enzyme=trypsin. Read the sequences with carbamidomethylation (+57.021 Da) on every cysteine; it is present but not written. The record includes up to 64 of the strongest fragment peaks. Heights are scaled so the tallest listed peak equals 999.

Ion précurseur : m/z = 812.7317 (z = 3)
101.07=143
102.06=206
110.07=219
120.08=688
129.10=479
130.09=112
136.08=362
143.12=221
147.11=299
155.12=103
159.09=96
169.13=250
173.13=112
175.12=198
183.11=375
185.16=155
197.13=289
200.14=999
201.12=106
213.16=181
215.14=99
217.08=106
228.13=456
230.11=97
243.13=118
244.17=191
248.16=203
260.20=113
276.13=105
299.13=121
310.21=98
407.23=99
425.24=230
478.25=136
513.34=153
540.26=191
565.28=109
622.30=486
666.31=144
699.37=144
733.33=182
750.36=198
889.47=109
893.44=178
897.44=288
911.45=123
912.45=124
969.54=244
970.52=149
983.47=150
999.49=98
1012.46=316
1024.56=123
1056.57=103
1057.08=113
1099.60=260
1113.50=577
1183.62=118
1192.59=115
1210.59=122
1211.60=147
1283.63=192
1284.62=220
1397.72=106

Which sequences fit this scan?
{"QVPVLDDGSLEGITDFQGSTETK": "99%"}

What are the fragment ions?
101.07 is a1, 102.06 is imm E, 120.08 is imm F, 129.10 is y1-H2O, 130.09 is y1-NH3, 147.11 is y1, 169.13 is VP-CO internal, 173.13 is SL-CO internal, 183.11 is SL-H2O internal, 185.16 is VL-CO internal, 197.13 is VP internal, 200.14 is a2, 201.12 is SL internal, 213.16 is VL internal, 215.14 is IT internal, 217.08 is TD internal, 228.13 is b2, 243.13 is LE internal, 248.16 is y2, 276.13 is FQ internal, 310.21 is PVL internal, 407.23 is b4-NH3, 425.24 is PVLD internal, 478.25 is y4, 540.26 is PVLDD internal, 565.28 is y5, 622.30 is y6, 733.33 is y7-NH3, 750.36 is y7, 893.44 is b9-H2O, 897.44 is y8, 911.45 is b9, 912.45 is b9 isotope, 1012.46 is y9, 1113.50 is y10, 1192.59 is b12-H2O, 1210.59 is b12, 1211.60 is b12 isotope, 1283.63 is y12